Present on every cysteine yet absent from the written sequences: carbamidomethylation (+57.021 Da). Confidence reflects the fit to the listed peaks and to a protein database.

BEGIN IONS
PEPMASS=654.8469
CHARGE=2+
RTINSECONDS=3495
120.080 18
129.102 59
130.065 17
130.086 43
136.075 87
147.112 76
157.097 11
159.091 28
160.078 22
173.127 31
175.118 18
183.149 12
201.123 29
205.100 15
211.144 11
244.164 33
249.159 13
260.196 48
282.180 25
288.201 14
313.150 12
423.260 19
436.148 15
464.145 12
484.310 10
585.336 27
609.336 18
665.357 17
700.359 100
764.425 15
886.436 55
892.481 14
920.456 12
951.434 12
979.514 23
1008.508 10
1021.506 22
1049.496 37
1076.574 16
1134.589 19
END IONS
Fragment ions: y1 +K at 147.112 | y2 +L at 260.196 | y3 +Y at 423.260 | y4 +W at 609.336 | b5 at 585.336 | b6 +N[Deamidated] at 700.359 | b7 +W at 886.436 | b8 +Y at 1049.496 | y1-H2O at 129.102 | y1-NH3 at 130.086 | a8 at 1021.506 | Y immonium at 136.075 | W immonium at 159.091
Potential peptides: {"RSELVN[Deamidated]WYLK": "99%"}
Modifications: deamidation on N6; Formula: C61H93N15O17; Monoisotopic mass: 1307.6874 Da; Mass error: -6.2 ppm; Explained intensity: 58%; Bond coverage: 5 of 9; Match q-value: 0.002; Protein: DNA replication licensing factor MCM6 (Mcm6, P97311); Position in protein: 745-754; Precursor neutral mass: 1307.679 Da; Residues whose order the peaks leave open: R1-V5

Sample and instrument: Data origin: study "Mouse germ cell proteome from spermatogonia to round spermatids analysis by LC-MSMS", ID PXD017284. Source organism: Mus musculus. Experimental condition: material: male germ cells; fraction: fraction 3. Digest: trypsin. MS/MS on Q Exactive HF, fragmentation by HCD.